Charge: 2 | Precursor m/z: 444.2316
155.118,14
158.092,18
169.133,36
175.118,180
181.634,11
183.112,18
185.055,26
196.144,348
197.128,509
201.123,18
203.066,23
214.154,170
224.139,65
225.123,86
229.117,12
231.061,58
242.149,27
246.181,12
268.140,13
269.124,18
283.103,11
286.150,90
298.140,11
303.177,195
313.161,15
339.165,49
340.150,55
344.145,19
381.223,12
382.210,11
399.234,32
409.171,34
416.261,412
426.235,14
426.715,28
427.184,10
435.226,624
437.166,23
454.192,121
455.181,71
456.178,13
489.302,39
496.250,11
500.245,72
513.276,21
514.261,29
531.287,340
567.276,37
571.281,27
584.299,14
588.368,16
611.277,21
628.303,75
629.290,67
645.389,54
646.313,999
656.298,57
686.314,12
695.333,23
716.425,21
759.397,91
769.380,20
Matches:
1. QIDDLQR | 0.99
Theoretical neutral mass: 886.4508 Da | Intensity explained: 72% | Bonds covered: 6 of 6 | Source protein: V-type proton ATPase subunit a, Golgi isoform (STV1, P37296) | Protein positions: 328-334 | Observed mass: 886.449 Da | Order not fixed by the main ion series: none
Peak assignments:
646.31: y5
435.23: precursor-H2O 2+
416.26: y3
531.29: y4
303.18: y2
175.12: y1
214.15: a2
454.19: b4-H2O
759.40: y6
286.15: y2-NH3
225.12: b2-NH3
628.30: y5-H2O
455.18: b4-NH3
629.29: y5-NH3
224.14: b2-H2O
231.06: int(DD)
340.15: b3-NH3
339.17: b3-H2O
567.28: b5-H2O
399.23: y3-NH3
514.26: y4-NH3
242.15: b2
203.07: int(DD-CO)
695.33: b6-H2O
513.28: y4-H2O
344.15: int(IDD)
158.09: y1-NH3
201.12: int(ID-CO)
229.12: int(ID)
Probable co-eluting peptide: GDAGVSGVVK (2+, m/z 444.74): y2 246.18, y5 489.30, y6 588.37, y7 645.39, y8 716.43

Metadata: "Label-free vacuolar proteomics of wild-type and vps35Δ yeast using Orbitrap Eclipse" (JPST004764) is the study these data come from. Species of origin: Saccharomyces cerevisiae. The sample: strain: BY4741; material: isolated vacuoles; genotype: vps35 deletion; time: stationary phase. Enzyme used for proteolysis: trypsin. MS2 spectra: HCD, acquired on Orbitrap Eclipse.